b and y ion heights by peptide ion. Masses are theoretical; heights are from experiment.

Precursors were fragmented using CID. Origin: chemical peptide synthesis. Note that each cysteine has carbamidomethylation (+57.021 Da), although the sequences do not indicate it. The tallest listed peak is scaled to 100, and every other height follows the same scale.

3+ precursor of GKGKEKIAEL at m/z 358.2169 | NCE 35
132.102: 8 y1
186.124: 3 b2
243.145: 3 b3
314.692: 4 b6(2+)
371.240: 3 b4
406.753: 5 b8(2+)
444.263: 7 y8(2+)
445.266: 2 y4
471.274: 100 b9(2+)

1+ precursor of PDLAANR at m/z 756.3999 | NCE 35
326.171: 2 b3
397.208: 2 b4
468.245: 2 b5
544.320: 100 y5
582.288: 2 b6

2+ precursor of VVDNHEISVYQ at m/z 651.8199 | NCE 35
199.144: 2 b2
310.140: 78 y2
409.208: 5 y3
496.240: 20 y4
497.254: 4 b9(2+)
552.751: 8 y9(2+)
565.273: 13 b5
578.785: 14 b10(2+)
602.286: 6 y10(2+)
609.324: 4 y5
694.315: 4 b6
738.367: 2 y6
807.400: 38 b7
875.426: 1 y7
894.432: 11 b8
989.469: 3 y8
993.500: 100 b9
1104.496: 17 y9
1156.563: 69 b10

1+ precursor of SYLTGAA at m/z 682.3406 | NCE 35
251.103: 2 b2
319.161: 12 y4
364.187: 4 b3
432.245: 13 y5
465.234: 19 b4
522.256: 13 b5
593.293: 100 b6

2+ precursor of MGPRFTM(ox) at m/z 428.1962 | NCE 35
166.053: 33 y1
189.069: 14 b2
267.101: 13 y2
286.122: 1 b3
334.165: 100 y5(2+)
345.673: 5 b6(2+)
362.676: 25 y6(2+)
414.169: 8 y3
442.223: 7 b4
570.270: 4 y4
589.292: 18 b5
667.323: 41 y5
690.339: 47 b6
724.345: 54 y6